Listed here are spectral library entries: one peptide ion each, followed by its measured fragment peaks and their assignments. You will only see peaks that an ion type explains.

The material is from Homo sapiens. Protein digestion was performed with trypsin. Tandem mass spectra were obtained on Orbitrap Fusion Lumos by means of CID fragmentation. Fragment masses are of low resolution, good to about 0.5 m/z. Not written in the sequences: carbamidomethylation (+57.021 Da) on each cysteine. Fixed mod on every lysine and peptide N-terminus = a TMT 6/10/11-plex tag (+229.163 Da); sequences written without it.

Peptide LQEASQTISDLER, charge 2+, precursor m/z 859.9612
• 343.27 359 (b1)
• 417.26 999 (y3)
• 418.24 356 (y3 iso1)
• 471.32 354 (b2)
• 572.34 245 (a3)
• 600.33 708 (b3)
• 619.32 298 (y5)
• 643.32 172 (a4)
• 671.40 482 (b4)
• 758.45 253 (b5)
• 759.37 161 (b5 iso1)
• 833.41 251 (y7)
• 886.50 223 (b6)
• 970.53 191 (b7-17)
• 987.48 330 (b7)
• 1048.51 283 (y9)
• 1083.60 261 (b8-17)
• 1100.54 229 (b8)
• 1119.58 407 (y10)
• 1248.63 355 (y11)
• 1302.62 733 (b10)
• 1359.65 212 (y12-17)
• 1376.63 209 (y12)
• 1544.65 175 (b12)
Chance of being right: 99%